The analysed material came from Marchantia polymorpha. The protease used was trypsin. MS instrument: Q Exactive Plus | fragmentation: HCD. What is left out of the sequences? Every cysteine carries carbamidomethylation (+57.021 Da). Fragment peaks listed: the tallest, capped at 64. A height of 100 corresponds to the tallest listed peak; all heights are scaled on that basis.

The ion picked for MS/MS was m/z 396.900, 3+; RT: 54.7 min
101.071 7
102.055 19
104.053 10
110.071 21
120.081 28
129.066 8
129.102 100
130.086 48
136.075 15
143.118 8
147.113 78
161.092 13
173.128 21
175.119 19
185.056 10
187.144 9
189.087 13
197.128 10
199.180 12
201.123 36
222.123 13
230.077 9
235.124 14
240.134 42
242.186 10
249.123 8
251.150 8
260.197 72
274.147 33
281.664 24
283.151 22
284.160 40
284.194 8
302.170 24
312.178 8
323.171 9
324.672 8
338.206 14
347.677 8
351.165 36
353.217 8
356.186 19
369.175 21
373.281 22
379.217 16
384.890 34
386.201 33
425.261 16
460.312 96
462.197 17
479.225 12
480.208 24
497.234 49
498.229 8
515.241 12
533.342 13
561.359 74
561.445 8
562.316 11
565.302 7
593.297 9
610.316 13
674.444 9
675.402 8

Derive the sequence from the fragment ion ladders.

A precursor at m/z 396.900 with charge 3+ means a neutral mass of 1187.678 Da.

For the y series, read from the C-terminus and start from water plus a proton (19.018):
y1 147.113: +128.095 = K
y2 260.197: +113.084 = L/I
y3 373.281: +113.084 = L/I
y4 460.312: +87.031 = S
y5 561.359: +101.047 = T
y6 674.444: +113.085 = L/I
Spacing between the final y ion and MH+: 514.24 = a gap of unknown composition

These singly charged ions give only part of the sequence: <gap 514.24>LTSLLK. Read L as L or I.

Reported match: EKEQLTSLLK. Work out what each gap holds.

EKEQ accounts for the 514.24 gap (calc. 514.239).
The whole peptide comes to 1187.676 Da, against 1187.678 measured.

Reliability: confident, 99%
What each peak is:
129.102: y1-H2O
460.312: y4
147.113: y1
561.359: y5
260.197: y2
497.234: b4-H2O
130.086: y1-NH3
240.134: b2-H2O
284.160: int(LTS-H2O)
201.123: int(SL)
386.201: int(KEQ)
302.170: int(LTS)
373.281: y3
369.175: b3-H2O
173.128: int(SL-CO)
102.055: a1
356.186: b6-H2O(2+)
161.092: int(TS-CO)
610.316: b5-H2O
189.087: int(TS)
515.241: b4
242.186: y2-H2O
187.144: y3(2+)
674.444: y6
249.123: b4-H2O(2+)
101.071: Q immonium